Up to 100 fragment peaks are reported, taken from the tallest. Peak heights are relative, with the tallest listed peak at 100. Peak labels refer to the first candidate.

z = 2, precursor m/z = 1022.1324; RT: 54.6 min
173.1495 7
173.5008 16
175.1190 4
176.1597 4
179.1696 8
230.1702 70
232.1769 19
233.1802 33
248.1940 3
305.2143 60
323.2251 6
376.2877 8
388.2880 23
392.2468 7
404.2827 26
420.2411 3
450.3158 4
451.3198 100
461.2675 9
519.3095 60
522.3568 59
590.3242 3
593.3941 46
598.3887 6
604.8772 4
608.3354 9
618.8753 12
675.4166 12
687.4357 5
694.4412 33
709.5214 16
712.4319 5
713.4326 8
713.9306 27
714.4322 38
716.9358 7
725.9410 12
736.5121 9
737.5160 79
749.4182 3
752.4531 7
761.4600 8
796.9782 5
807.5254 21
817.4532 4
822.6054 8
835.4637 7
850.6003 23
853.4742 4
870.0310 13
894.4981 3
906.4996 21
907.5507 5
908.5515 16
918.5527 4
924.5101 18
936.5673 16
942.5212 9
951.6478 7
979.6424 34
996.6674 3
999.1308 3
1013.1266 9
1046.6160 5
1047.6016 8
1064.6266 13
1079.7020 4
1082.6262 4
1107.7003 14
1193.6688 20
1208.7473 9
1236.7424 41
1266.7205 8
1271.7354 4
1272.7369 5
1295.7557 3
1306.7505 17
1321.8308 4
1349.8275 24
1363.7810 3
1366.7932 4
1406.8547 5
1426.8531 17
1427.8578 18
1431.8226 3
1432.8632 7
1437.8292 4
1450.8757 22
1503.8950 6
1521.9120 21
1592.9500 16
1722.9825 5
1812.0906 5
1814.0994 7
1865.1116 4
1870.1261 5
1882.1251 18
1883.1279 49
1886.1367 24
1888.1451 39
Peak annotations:
305.2143,whole tag
451.3198,y1+
522.3568,y2+
593.3941,y3+
618.8753,b5++
675.4166,b6++
694.4412,y4+
709.5214,a1+
716.9358,b7-H2O++
725.9410,b7++
737.5160,b1+
752.4531,b8-H2O++
761.4600,b8++
796.9782,b9++
807.5254,y5+
822.6054,a2+
850.6003,b2+
918.5527,y6-H2O+
936.5673,y6+
951.6478,a3+
979.6424,b3+
1013.1266,precursor-H2O++
1046.6160,y7-H2O+
1047.6016,y7-NH3+
1064.6266,y7+
1079.7020,a4+
1107.7003,b4+
1193.6688,y8+
1208.7473,a5+
1236.7424,b5+
1306.7505,y9+
1321.8308,a6+
1349.8275,b6+
1432.8632,b7-H2O+
1450.8757,b7+
1503.8950,b8-H2O+
1521.9120,b8+
1592.9500,b9+
Plausible peptides:
- [TMTpro]-K[TMTpro]IEQELTAAK[TMTpro]	0.99
PTMs: a TMTpro tag on the N-terminus, a TMTpro tag on K1 and a TMTpro tag on K10; Molecular formula: C73[13C]21H162N16[15N]6O26; Monoisotopic mass: 2042.2557 Da; Precursor error: -2.7 ppm; Matched intensity: 51%; Bond coverage: 9 of 9; Measured neutral mass: 2042.250 Da; Stretches of unproven order: none

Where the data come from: Biological source: Rattus norvegicus. Experimental condition: material: whole brain. Digest: trypsin. The measurements used Orbitrap Fusion as the mass spectrometer and HCD for fragmentation.